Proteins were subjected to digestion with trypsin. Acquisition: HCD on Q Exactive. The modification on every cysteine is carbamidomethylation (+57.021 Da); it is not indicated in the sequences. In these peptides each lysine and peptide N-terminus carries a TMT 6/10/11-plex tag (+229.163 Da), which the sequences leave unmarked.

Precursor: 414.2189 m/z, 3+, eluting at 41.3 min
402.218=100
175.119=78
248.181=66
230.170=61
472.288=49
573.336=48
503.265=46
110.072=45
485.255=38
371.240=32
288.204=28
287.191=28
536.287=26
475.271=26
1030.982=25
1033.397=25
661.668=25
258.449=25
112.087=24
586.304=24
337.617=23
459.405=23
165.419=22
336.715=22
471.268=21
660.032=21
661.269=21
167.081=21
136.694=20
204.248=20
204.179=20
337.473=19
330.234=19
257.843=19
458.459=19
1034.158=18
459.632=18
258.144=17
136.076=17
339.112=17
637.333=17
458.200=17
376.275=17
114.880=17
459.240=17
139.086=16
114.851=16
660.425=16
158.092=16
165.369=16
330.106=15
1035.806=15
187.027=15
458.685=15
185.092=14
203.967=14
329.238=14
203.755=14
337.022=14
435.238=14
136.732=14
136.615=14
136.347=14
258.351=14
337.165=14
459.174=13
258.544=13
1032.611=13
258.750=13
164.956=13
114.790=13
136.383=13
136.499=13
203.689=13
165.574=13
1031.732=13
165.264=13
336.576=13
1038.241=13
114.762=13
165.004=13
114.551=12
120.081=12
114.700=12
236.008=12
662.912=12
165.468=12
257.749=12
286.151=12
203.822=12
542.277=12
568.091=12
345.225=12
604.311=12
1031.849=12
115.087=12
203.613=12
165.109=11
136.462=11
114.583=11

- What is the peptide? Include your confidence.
  - GDTTTTM(ox)LR 99%

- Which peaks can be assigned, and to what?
    112.087 imm(R-NH3)
  158.092 y1-NH3
  175.119 y1
  230.170 whole tag
  287.191 b1
  288.204 y2
  371.240 y3-CH4SO
  402.218 b2
  435.238 y3
  472.288 y4-CH4SO
  475.271 a3
  485.255 b3-H2O
  503.265 b3
  536.287 y4
  573.336 y5-CH4SO
  586.304 b4-H2O
  604.311 b4
  637.333 y5